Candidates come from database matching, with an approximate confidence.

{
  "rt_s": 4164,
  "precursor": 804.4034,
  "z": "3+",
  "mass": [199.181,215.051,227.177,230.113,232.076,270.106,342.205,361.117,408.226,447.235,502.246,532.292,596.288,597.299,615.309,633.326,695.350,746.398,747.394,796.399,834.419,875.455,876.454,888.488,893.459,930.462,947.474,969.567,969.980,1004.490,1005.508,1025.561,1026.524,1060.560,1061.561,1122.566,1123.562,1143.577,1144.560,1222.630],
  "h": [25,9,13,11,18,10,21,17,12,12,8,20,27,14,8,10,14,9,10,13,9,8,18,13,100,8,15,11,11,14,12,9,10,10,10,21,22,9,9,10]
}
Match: AC(cam)ELWEQILQDHPTDMLALK - 90%
Mods: carbamidomethylation on C2
Molecular formula: C106H167N27O33S2
Error: +9.2 ppm
Explained intensity: 18%
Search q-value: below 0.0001
Source protein: Tetratricopeptide repeat protein 38 (TTC38, Q5R3I4)
Position in protein: 127-146
Organism: Homo sapiens
Neutral mass: 2410.188 Da
Residues the ladder does not order: A1-C2, L4-W5, E6-H12, P13-K20
Peak annotations:
232.076 b(2)
361.117 b(3)
876.454 y(15)++
888.488 y(8)
1122.566 y(10)-H2O
1123.562 y(10)-NH3
Apparently also in the isolation window: LLDFGSLSNLQVTQPTVGMNFK (3+), giving b(2) 227.177, b(3) 342.205, y(3) 408.226, y(5) 596.288, b(6) 633.326, y(7) 796.399, y(8) 893.459

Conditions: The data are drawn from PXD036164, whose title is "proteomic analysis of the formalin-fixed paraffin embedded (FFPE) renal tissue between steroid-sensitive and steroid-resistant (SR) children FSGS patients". Biological source: Homo sapiens. Recorded for this sample: material: kidney biopsy, formalin-fixed paraffin-embedded; clinical group: focal segmental glomerulosclerosis (children). Digestion protease: trypsin. Which instrument and fragmentation? Q Exactive HF and HCD.